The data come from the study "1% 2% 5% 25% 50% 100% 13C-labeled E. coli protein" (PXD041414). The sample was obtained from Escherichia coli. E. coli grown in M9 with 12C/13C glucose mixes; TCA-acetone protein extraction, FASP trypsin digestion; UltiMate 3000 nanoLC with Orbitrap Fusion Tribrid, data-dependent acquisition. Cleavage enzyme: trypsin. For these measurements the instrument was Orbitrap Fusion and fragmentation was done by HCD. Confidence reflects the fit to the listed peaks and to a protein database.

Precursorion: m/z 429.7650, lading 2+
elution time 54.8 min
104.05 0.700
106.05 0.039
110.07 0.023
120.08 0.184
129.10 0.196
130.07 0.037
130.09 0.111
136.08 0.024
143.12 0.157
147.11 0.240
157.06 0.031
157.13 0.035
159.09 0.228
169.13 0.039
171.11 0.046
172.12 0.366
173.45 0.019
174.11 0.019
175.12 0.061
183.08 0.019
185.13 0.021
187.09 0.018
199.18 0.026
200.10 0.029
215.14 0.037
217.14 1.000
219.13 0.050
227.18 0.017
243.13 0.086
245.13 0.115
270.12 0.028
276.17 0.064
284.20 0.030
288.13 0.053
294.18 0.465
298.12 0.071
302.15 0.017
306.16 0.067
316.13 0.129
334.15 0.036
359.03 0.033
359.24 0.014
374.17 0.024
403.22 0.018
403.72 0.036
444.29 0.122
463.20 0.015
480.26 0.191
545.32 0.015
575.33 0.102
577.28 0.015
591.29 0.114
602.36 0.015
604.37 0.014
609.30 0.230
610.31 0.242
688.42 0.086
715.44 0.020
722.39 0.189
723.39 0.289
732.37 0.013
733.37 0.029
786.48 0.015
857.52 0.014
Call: GILMGLVR [95%]
Modifications: none | Elemental formula: C38H71N11O9S | Matched intensity: 19% | Backbone bonds with an ion: 4 of 7 | Taxon: Escherichia coli | Measured neutral mass: 857.515 Da
Peak labels:
104.05 0.700 "imm. M"
106.05 0.039 "?"
110.07 0.023 "?"
120.08 0.184 "?"
129.10 0.196 "?"
130.07 0.037 "?"
130.09 0.111 "?"
136.08 0.024 "?"
143.12 0.157 "a2"
147.11 0.240 "?"
157.06 0.031 "?"
157.13 0.035 "?"
159.09 0.228 "?"
169.13 0.039 "?"
171.11 0.046 "b2"
172.12 0.366 "?"
173.45 0.019 "?"
174.11 0.019 "?"
175.12 0.061 "y1"
183.08 0.019 "?"
185.13 0.021 "?"
187.09 0.018 "?"
199.18 0.026 "?"
200.10 0.029 "?"
215.14 0.037 "?"
217.14 1.000 "?"
219.13 0.050 "?"
227.18 0.017 "?"
243.13 0.086 "?"
245.13 0.115 "?"
270.12 0.028 "?"
276.17 0.064 "?"
284.20 0.030 "b3"
288.13 0.053 "?"
294.18 0.465 "?"
298.12 0.071 "?"
302.15 0.017 "?"
306.16 0.067 "?"
316.13 0.129 "?"
334.15 0.036 "?"
359.03 0.033 "?"
359.24 0.014 "?"
374.17 0.024 "?"
403.22 0.018 "?"
403.72 0.036 "?"
444.29 0.122 "y4"
463.20 0.015 "?"
480.26 0.191 "?"
545.32 0.015 "?"
575.33 0.102 "y5"
577.28 0.015 "?"
591.29 0.114 "?"
602.36 0.015 "?"
604.37 0.014 "?"
609.30 0.230 "?"
610.31 0.242 "?"
688.42 0.086 "y6"
715.44 0.020 "?"
722.39 0.189 "?"
723.39 0.289 "?"
732.37 0.013 "?"
733.37 0.029 "?"
786.48 0.015 "?"
857.52 0.014 "?"